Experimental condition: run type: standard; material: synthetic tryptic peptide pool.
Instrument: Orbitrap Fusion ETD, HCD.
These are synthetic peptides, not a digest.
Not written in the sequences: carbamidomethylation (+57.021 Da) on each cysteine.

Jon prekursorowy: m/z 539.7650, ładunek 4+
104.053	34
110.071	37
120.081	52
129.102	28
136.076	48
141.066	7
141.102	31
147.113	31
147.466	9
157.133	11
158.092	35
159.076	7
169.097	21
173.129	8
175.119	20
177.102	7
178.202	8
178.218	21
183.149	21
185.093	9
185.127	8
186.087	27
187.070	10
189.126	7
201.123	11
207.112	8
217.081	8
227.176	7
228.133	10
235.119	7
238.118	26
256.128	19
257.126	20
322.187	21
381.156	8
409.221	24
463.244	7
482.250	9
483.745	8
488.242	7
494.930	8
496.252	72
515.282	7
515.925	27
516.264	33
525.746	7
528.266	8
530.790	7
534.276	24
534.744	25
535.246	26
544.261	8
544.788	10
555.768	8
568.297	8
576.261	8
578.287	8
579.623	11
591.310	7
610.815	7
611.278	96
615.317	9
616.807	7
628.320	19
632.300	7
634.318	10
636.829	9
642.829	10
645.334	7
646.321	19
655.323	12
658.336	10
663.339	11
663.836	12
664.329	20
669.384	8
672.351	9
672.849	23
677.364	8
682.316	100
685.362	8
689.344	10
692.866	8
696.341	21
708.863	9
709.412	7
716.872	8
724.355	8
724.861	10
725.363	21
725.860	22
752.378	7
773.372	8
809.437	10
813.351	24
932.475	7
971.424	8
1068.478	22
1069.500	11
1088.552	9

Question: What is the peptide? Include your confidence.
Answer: NAAYPHLAHLPSAMADSSFR
Confidence: confident, 99%

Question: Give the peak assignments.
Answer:
immonium M: 104.05
immonium H: 110.07
immonium F: 120.08
immonium Y: 136.08
internal-SA-H2O: 141.07
internal-LA-CO: 157.13
a2: 158.09
internal-SA: 159.08
y1: 175.12
internal-PS: 185.09
internal-LA: 185.13
b2: 186.09
internal-AD: 187.07
internal-PH: 235.12
internal-PSA-H2O: 238.12
internal-PSA: 256.13
b3: 257.13
y2: 322.19
y3: 409.22
b9++: 488.24
y4: 496.25
b15+++: 515.93
b15+++ iso1: 516.26
y10++: 534.74
y10++ iso1: 535.25
b10++: 544.79
y16+++: 579.62
y5: 611.28
b12-NH3++: 628.32
b12++: 636.83
b13-H2O++: 663.34
b13-NH3++: 663.84
internal-PHLAHL: 669.38
b13++: 672.35
y6: 682.32
y7: 813.35
y9: 971.42
y10: 1068.48
b10: 1088.55